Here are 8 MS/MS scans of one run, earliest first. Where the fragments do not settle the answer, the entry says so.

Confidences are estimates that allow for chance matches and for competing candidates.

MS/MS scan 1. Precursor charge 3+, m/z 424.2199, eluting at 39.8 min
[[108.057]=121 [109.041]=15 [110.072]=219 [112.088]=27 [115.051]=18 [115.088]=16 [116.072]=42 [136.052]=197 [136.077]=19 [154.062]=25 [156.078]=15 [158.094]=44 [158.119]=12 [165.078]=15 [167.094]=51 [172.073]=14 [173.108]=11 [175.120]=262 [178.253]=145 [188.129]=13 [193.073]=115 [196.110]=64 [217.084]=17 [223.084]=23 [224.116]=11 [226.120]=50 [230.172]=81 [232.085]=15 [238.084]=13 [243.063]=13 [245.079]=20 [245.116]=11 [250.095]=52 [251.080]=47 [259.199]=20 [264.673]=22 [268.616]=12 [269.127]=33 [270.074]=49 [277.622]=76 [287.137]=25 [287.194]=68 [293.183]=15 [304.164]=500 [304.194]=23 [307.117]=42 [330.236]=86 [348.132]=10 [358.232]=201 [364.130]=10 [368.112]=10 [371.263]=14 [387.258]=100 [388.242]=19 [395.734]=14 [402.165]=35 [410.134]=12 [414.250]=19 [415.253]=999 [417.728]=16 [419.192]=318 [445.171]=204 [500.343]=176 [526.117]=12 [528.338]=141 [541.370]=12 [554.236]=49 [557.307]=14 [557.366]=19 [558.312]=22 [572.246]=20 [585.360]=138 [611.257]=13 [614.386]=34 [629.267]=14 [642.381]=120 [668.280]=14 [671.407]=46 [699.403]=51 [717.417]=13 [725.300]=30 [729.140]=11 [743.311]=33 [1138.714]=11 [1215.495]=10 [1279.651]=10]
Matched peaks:
mz,ion
175.120,y1 +R
304.164,y2 +E
419.192,y3 +D
572.246,y4 +H[Oxidation]
629.267,y5 +G
743.311,y7 +GG
287.194,b1 +[TMT6plex]-G
358.232,b2 +A
415.253,b3 +G
528.338,b4 +L
585.360,b5 +G
642.381,b6 +G
699.403,b7 +G
158.094,y1-NH3
287.137,y2-NH3
402.165,y3-NH3
554.236,y4-H2O
277.622,y4-H2O²⁺
611.257,y5-H2O
668.280,y6-H2O
725.300,y7-H2O
417.728,b8-H2O²⁺
259.199,a1
330.236,a2
387.258,a3
500.343,a4
557.366,a5
614.386,a6
671.407,a7
115.051,int GG
172.073,int GGG
217.084,int DE-CO
245.079,int DE
110.072,imm(H)
112.088,imm(R-NH3)
230.172,cleaved tag
First choice: [TMT6plex]-GAGLGGGH[Oxidation]DER
Reliability: strong
Intensity explained: 70%; From protein: ATP-dependent zinc metalloprotease FtsH (ftsH, B8FZD0); Observed mass: 1269.638 Da

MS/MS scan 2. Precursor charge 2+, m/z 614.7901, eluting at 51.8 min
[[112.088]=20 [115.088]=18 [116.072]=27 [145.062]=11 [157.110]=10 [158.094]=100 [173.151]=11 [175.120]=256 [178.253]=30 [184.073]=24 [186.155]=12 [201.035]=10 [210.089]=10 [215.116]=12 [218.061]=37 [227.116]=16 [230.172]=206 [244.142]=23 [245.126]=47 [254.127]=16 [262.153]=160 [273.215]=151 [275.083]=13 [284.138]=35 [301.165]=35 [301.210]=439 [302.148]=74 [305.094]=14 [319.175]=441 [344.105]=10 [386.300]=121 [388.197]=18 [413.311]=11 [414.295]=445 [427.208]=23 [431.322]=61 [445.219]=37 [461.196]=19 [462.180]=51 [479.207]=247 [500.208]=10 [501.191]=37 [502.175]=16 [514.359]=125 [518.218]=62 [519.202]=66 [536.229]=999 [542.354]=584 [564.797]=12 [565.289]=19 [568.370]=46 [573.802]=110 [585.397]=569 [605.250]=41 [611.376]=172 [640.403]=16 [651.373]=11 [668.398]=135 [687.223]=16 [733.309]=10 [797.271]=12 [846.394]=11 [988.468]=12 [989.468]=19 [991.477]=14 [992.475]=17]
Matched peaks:
mz,ion
175.120,y1 +R
262.153,y2 +S
319.175,y3 +G
479.207,y4 +C[Carbamidomethyl]
536.229,y5 +G
687.223,y6 +C[Trioxidation]
301.210,b1 +[TMT6plex]-A
414.295,b2 +L
542.354,b3 +Q
157.110,y1-H2O
158.094,y1-NH3
244.142,y2-H2O
245.126,y2-NH3
301.165,y3-H2O
302.148,y3-NH3
461.196,y4-H2O
462.180,y4-NH3
518.218,y5-H2O
519.202,y5-NH3
797.271,y7-H2O
273.215,a1
386.300,a2
514.359,a3
145.062,int GS
218.061,int GC[Carbamidomethyl]
275.083,int GC[Carbamidomethyl]G
305.094,int C[Carbamidomethyl]GS
112.088,imm(R-NH3)
230.172,cleaved tag
First choice: [TMT6plex]-ALQC[Trioxidation]GC[Carbamidomethyl]GSR
Reliability: strong
Intensity explained: 74%; From protein: Elongation factor Tu (tuf, B8G1W4); Observed mass: 1227.566 Da

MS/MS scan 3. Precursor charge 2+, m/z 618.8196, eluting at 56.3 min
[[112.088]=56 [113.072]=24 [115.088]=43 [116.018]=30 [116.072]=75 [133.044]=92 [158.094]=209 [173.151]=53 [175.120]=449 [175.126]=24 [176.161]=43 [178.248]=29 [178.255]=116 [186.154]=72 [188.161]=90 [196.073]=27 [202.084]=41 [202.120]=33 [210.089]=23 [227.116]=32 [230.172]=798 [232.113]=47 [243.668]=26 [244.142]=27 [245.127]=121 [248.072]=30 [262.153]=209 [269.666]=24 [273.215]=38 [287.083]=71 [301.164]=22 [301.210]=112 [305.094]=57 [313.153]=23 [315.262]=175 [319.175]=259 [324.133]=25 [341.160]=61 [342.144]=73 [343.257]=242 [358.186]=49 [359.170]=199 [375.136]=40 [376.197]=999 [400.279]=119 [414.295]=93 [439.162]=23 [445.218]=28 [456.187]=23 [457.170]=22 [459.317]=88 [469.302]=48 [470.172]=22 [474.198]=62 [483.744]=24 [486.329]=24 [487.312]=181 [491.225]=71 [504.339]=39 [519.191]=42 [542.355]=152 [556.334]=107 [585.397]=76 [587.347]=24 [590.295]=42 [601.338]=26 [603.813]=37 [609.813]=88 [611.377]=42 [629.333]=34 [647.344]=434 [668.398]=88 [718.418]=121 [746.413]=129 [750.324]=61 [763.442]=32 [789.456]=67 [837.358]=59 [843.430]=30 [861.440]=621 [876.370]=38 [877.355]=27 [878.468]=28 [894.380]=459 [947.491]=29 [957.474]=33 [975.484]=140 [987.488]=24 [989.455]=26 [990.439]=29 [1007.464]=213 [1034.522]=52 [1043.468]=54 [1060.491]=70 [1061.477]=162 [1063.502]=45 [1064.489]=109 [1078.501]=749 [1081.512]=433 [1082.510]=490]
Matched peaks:
mz,ion
175.120,y1 +R
262.153,y2 +S
376.197,y3 +N
491.225,y4 +D
590.295,y5 +V
750.324,y6 +C[Carbamidomethyl]
837.358,y7 +S
894.380,y8 +G
343.257,b1 +[TMT6plex]-L
400.279,b2 +G
487.312,b3 +S
647.344,b4 +C[Carbamidomethyl]
746.413,b5 +V
861.440,b6 +D
975.484,b7 +N
158.094,y1-NH3
244.142,y2-H2O
245.127,y2-NH3
358.186,y3-H2O
359.170,y3-NH3
474.198,y4-NH3
876.370,y8-H2O
877.355,y8-NH3
469.302,b3-H2O
629.333,b4-H2O
843.430,b6-H2O
957.474,b7-H2O
315.262,a1
459.317,a3
718.418,a5
947.491,a7
609.813,p-H2O²⁺
202.084,int NS
248.072,int SC[Carbamidomethyl]
287.083,int GSC[Carbamidomethyl]-H2O
305.094,int GSC[Carbamidomethyl]
375.136,int C[Carbamidomethyl]VD
112.088,imm(R-NH3)
133.044,imm(C(cam))
230.172,cleaved tag
First choice: [TMT6plex]-LGSC[Carbamidomethyl]VDNSR
Reliability: very strong
Intensity explained: 58%; From protein: Carbon monoxide dehydrogenase (Dhaf_2798, B8FXA3); Observed mass: 1235.625 Da

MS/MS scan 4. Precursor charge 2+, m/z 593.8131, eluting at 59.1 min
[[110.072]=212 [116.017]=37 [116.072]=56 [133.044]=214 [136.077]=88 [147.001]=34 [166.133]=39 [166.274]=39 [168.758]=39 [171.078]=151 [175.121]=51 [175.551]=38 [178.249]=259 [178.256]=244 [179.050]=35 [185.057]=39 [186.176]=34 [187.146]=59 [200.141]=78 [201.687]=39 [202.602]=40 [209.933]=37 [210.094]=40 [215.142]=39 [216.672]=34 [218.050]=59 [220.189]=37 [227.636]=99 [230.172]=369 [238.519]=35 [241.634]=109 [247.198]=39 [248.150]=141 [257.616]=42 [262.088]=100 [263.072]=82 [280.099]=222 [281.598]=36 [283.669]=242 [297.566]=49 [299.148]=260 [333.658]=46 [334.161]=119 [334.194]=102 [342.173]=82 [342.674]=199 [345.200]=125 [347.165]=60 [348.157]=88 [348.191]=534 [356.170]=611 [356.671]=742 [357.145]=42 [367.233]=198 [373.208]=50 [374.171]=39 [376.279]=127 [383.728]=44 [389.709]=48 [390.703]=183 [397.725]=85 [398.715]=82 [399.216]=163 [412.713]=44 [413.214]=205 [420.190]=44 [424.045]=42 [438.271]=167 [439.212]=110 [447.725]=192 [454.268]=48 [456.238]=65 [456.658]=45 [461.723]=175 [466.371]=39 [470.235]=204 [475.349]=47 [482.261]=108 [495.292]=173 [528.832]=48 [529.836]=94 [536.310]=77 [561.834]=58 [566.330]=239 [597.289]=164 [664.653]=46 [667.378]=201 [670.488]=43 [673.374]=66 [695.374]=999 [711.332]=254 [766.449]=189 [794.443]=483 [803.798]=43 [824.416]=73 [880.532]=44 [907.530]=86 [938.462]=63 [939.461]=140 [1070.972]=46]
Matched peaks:
mz,ion
280.099,y2 +C[Carbamidomethyl]T
367.233,b1 +[TMT6plex]-H
438.271,b2 +A
495.292,b3 +G
566.330,b4 +A
283.669,b4²⁺
695.374,b5 +E
348.191,b5²⁺
794.443,b6 +V
397.725,b6²⁺
907.530,b7 +I
454.268,b7²⁺
262.088,y2-H2O
667.378,a5
766.449,a6
110.072,imm(H)
133.044,imm(C(cam))
230.172,cleaved tag
First choice: [TMT6plex]-HAGAEVIC[Carbamidomethyl]T
Reliability: very strong
Intensity explained: 37%; From protein: Nicotinate-nucleotide--dimethylbenzimidazole phosphoribosyltransferase (cobT, B8G2F3); Observed mass: 1185.612 Da

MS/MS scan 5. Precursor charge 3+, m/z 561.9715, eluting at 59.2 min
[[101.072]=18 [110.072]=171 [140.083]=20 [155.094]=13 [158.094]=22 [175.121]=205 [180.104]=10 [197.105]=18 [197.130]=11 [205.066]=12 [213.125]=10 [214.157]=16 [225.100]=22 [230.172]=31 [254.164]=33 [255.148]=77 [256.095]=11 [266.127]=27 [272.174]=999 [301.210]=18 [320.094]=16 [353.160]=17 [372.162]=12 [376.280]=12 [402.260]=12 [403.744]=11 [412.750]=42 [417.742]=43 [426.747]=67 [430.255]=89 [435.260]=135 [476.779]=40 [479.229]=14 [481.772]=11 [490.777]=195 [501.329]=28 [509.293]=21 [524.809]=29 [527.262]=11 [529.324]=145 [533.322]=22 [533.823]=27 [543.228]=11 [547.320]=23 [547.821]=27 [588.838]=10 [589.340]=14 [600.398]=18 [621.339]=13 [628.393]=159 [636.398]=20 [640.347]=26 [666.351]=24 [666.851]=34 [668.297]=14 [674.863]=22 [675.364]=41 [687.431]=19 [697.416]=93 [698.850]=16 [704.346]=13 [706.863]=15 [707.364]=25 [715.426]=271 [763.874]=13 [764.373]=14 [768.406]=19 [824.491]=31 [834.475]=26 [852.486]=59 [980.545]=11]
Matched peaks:
mz,ion
175.121,y1 +R
272.174,y2 +P
704.346,y6
301.210,b1 +[TMT6plex]-A
430.255,b2 +E
529.324,b3 +V
628.393,b4 +V
715.426,b5 +S
852.486,b6 +H
426.747,b6²⁺
980.545,b7 +Q
490.777,b7²⁺
547.320,b8²⁺ +I
706.863,b11²⁺ +M[Oxidation]GD
158.094,y1-NH3
254.164,y2-H2O
255.148,y2-NH3
527.262,y5-CH4SO
768.406,y7-CH4SO
697.416,b5-H2O
834.475,b6-H2O
417.742,b6-H2O²⁺
481.772,b7-H2O²⁺
640.347,b10-H2O²⁺
402.260,a2
501.329,a3
600.398,a4
687.431,a5
824.491,a6
197.105,int SH-CO
205.066,int M[Oxidation]G
225.100,int SH
266.127,int HQ
320.094,int M[Oxidation]GD
353.160,int SHQ
101.072,imm(Q)
110.072,imm(H)
230.172,cleaved tag
547.821,b8²⁺ M+1
707.364,b11²⁺ M+1
First choice: [TMT6plex]-AEVVSHQIM[Oxidation]GDPR
Reliability: strong
Intensity explained: 82%; From protein: Oxidoreductase FAD/NAD(P)-binding domain protein (Dhaf_4015, B8FT09); Observed mass: 1682.893 Da

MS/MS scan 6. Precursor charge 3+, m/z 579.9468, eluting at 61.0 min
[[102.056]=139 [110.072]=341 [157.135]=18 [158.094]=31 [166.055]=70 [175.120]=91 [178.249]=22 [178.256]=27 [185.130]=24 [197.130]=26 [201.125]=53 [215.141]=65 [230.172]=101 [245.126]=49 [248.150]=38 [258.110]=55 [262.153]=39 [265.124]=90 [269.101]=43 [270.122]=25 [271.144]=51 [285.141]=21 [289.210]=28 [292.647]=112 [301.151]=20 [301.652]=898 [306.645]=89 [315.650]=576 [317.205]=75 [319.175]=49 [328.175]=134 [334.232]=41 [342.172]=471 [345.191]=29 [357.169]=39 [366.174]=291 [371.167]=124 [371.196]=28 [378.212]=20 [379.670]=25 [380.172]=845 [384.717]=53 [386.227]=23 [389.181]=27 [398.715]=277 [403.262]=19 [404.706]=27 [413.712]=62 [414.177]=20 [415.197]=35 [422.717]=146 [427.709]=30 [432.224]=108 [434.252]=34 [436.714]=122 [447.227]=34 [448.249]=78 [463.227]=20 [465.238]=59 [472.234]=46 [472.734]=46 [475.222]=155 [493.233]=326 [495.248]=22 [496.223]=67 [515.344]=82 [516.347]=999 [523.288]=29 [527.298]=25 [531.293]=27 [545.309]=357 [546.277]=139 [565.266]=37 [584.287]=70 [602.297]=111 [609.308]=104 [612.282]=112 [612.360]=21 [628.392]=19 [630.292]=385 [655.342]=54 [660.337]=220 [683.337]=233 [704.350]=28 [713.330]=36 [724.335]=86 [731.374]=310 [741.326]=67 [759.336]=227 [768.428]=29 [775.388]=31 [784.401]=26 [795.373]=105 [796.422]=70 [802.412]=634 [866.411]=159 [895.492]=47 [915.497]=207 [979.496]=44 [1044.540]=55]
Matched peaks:
mz,ion
175.120,y1 +R
262.153,y2 +S
496.223,y4 +SM[Oxidation]
609.308,y5 +L
724.335,y6 +D
795.373,y7 +A
866.411,y8 +A
979.496,y9 +I
317.205,b1 +[TMT6plex]-S
630.292,b3 +C[Carbamidomethyl]H[Oxidation]
315.650,b3²⁺
759.336,b4 +E
380.172,b4²⁺
436.714,b5²⁺ +I
472.234,b6²⁺ +A
565.266,b8²⁺ +AD
158.094,y1-NH3
245.126,y2-NH3
345.191,y3-CH4SO
432.224,y4-CH4SO
545.309,y5-CH4SO
660.337,y6-CH4SO
731.374,y7-CH4SO
389.181,y7-H2O²⁺
802.412,y8-CH4SO
915.497,y9-CH4SO
1044.540,y10-CH4SO
612.282,b3-H2O
306.645,b3-H2O²⁺
741.326,b4-H2O
371.167,b4-H2O²⁺
427.709,b5-H2O²⁺
463.227,b6-H2O²⁺
289.210,a1
602.297,a3
258.110,int AAD
371.196,int IAAD
102.056,imm(E)
110.072,imm(H)
230.172,cleaved tag
472.734,b6²⁺ M+1
First choice: [TMT6plex]-SC[Carbamidomethyl]H[Oxidation]EIAADLSM[Oxidation]SR
Reliability: very weak
Observed mass: 1736.819 Da

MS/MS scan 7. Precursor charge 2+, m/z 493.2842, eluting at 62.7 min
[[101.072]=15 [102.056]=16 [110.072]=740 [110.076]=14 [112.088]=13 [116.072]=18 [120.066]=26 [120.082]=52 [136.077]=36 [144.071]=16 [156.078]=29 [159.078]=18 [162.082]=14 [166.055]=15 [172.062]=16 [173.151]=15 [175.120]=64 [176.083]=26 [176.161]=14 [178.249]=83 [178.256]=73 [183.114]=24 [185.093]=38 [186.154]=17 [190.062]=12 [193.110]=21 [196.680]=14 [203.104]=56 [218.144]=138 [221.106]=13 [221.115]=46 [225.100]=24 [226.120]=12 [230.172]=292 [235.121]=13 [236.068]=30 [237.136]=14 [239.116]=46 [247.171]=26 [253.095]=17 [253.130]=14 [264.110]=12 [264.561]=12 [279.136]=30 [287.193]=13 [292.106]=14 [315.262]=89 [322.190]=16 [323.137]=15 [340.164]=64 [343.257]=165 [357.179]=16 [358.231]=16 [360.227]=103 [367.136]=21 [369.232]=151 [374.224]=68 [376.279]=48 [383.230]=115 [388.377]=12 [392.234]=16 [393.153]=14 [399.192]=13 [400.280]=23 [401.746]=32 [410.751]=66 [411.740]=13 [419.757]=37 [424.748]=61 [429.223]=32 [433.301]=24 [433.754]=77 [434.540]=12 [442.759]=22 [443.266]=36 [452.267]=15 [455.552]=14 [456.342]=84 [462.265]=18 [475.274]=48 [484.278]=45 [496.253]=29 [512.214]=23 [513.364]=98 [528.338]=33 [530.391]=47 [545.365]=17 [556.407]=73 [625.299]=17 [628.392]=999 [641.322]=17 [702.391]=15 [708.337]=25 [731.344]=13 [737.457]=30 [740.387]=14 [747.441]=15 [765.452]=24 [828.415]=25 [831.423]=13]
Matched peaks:
mz,ion
120.066,y1 +T
221.115,y2 +T
343.257,b1 +[TMT6plex]-I
456.342,b2 +I
513.364,b3 +G
628.392,b4 +D
765.452,b5 +H
383.230,b5²⁺
433.754,b6²⁺ +T
102.056,y1-H2O
203.104,y2-H2O
340.164,y3-H2O
512.214,y5-H2O
625.299,y6-H2O
747.441,b5-H2O
374.224,b5-H2O²⁺
424.748,b6-H2O²⁺
315.262,a1
737.457,a5
484.278,p-H2O²⁺
221.106,int HT-H2O
225.100,int DH-CO
239.116,int HT
253.095,int DH
110.072,imm(H)
230.172,cleaved tag
First choice: [TMT6plex]-IIGDHTT
Reliability: strong
Intensity explained: 60%; From protein: Pyruvate:ferredoxin oxidoreductase (Dhaf_0054, B8FY18); Observed mass: 984.554 Da

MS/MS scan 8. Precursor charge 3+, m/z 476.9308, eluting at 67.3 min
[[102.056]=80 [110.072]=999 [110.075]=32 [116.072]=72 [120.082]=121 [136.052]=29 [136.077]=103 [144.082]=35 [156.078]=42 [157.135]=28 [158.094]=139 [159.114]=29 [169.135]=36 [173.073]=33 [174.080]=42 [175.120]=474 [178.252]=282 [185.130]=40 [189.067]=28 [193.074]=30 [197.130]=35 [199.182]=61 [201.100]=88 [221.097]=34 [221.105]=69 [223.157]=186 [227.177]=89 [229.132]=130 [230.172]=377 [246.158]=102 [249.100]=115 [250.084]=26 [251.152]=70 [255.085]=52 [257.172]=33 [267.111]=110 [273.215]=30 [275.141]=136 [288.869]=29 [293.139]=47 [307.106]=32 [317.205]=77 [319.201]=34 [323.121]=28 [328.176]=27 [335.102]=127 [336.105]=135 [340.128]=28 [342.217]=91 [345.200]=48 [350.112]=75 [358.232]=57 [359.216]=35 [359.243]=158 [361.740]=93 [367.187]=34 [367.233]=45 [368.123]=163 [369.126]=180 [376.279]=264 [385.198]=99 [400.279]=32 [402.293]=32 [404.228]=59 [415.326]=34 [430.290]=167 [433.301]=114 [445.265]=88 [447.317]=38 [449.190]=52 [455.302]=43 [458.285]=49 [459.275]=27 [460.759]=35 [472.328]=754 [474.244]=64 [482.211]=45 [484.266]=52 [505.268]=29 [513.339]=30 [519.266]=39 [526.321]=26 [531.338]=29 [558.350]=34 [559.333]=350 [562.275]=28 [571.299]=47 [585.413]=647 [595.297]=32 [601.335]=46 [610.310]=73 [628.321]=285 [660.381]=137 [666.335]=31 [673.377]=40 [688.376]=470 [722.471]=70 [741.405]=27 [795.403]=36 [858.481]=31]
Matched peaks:
mz,ion
175.120,y1 +R
328.176,y2 +H[Oxidation]
385.198,y3 +G
484.266,y4 +V
571.299,y5 +S
628.321,y6 +G
741.405,y7 +I
317.205,b1 +[TMT6plex]-S
430.290,b2 +L
559.333,b3 +E
688.376,b4 +E
858.481,b6 +IG
158.094,y1-NH3
156.078,y2-NH3²⁺
367.187,y3-H2O
610.310,y6-H2O
402.293,a2
531.338,a3
660.381,a4
102.056,imm(E)
110.072,imm(H)
230.172,cleaved tag
First choice: [TMT6plex]-SLEEIGSVGH[Oxidation]R
Reliability: strong
Intensity explained: 38%; From protein: Acetate kinase (ackA, B8FRT2); Observed mass: 1427.771 Da

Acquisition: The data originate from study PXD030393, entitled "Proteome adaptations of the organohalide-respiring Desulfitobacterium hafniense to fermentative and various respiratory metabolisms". Sample: Desulfitobacterium hafniense DCB-2. Conditions of this sample: strain: DCB-2; material: cells; extract: OFF-Gel peptide fraction; fraction: 04. Cleaved with trypsin. The mass spectrometer used was Orbitrap Fusion Lumos, with HCD as the fragmentation method.